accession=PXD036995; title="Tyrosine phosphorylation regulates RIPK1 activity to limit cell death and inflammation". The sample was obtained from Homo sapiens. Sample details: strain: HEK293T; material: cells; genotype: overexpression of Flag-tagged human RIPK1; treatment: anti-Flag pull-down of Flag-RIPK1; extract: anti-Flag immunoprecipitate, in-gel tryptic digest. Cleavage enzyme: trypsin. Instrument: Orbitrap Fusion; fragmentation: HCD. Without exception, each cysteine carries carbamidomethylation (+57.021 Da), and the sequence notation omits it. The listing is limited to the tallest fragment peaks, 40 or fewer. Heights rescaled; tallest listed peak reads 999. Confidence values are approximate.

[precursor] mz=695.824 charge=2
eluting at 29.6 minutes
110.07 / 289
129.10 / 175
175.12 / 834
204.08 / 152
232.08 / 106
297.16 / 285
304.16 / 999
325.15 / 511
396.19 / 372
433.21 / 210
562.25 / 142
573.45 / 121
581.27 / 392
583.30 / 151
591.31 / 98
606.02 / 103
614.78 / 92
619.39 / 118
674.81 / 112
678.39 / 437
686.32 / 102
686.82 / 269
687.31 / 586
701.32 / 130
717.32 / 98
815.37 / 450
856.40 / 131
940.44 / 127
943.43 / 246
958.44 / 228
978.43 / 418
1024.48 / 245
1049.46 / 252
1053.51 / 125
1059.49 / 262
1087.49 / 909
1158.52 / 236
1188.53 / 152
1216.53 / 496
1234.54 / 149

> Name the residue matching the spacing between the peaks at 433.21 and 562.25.
For a gap of 129.04, the match is glutamate (E), with residue mass 129.04.

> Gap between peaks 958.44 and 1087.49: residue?
The spacing comes out at 129.05. That corresponds to glutamate (E), residue mass 129.04.

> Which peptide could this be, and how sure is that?
* (pyro)-QNVAYNREEER - 0.99

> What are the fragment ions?
y2 = 304.16, b9 = 1087.49, y1 = 175.12, prec-NH3²⁺ = 687.31, b3 = 325.15, b10 = 1216.53, y6-NH3 = 815.37, y7-NH3 = 978.43, b4 = 396.19, a3 = 297.16, prec-H2O²⁺ = 686.82, a9 = 1059.49, y8-NH3 = 1049.46, b8 = 958.44, y3 = 433.21, a10 = 1188.53, y4 = 562.25, y5-NH3 = 701.32, b8-H2O = 940.44

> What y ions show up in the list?
y1, y2, y3 and y4.

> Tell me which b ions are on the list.
b3, b4, b8, b9 and b10.

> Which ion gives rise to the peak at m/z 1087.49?
For m/z 1087.49, the assignment is b9: the first 9 residues (QNVAYNREE), charge 1+.

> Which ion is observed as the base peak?
You are looking at y2 at m/z 304.16, which corresponds to the last 2 residues (ER), charge 1+.